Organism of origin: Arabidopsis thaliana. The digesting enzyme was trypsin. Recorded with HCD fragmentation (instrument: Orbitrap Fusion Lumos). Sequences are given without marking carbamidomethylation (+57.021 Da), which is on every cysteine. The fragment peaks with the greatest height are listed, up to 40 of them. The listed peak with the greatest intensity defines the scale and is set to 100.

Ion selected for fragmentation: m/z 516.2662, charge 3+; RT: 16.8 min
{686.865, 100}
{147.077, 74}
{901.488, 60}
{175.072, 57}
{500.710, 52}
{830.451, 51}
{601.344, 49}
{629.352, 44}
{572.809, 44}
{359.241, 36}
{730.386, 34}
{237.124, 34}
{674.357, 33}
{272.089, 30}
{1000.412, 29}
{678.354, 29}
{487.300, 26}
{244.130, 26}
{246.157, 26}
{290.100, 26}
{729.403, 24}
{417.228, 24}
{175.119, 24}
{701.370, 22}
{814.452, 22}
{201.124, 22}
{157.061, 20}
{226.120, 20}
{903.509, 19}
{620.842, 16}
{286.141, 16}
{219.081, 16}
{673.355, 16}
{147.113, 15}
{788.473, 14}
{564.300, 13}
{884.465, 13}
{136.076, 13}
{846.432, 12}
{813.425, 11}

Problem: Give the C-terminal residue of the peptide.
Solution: That is arginine (R).

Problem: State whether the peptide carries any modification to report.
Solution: No modification to report.

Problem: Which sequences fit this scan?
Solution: SSDLDKATQNQLAR (prob. 0.99)

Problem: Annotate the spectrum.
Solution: 147.077 is a2 | 157.061 is b2-H2O | 175.072 is b2 | 175.119 is y1 | 244.130 is internal DK | 246.157 is y2 | 272.089 is b3-H2O | 290.100 is b3 | 359.241 is y3 | 487.300 is y4 | 564.300 is y10-NH3 2+ | 572.809 is y10 2+ | 601.344 is y5 | 620.842 is y11-NH3 2+ | 629.352 is y11 2+ | 678.354 is y12-NH3 2+ | 686.865 is y12 2+ | 729.403 is y6 | 730.386 is y13 2+ | 813.425 is y7-NH3 | 830.451 is y7 | 884.465 is y8-NH3 | 901.488 is y8